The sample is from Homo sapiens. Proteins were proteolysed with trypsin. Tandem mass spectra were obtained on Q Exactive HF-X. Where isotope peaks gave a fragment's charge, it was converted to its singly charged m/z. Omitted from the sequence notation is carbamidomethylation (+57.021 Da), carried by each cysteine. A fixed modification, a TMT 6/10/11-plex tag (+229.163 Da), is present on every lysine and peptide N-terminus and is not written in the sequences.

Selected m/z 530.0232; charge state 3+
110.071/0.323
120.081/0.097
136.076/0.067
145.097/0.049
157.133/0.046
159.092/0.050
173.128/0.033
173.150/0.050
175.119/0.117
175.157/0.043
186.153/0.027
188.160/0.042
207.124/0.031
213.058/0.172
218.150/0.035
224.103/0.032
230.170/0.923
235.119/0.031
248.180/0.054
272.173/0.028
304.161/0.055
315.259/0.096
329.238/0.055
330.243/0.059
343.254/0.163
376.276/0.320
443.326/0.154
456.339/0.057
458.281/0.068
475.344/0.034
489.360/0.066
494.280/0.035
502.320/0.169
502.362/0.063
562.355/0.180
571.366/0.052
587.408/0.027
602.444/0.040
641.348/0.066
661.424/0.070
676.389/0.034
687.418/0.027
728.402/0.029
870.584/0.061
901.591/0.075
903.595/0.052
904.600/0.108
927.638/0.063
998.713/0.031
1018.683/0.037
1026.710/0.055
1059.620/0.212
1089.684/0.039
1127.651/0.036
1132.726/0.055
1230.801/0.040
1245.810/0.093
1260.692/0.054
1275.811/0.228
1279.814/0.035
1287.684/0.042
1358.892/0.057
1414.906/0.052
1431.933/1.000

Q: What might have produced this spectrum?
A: LLNKVWK
P(correct): 99%

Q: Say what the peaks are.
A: 230.170 -> intact tag, 376.276 -> y1, 562.355 -> y2, 343.254 -> b1, 315.259 -> a1, 1245.810 -> y6, 661.424 -> y3, 927.638 -> b4, 456.339 -> b2, 1132.726 -> y5, 1026.710 -> b5, 159.092 -> Imm-W, 1018.683 -> y4, 998.713 -> a5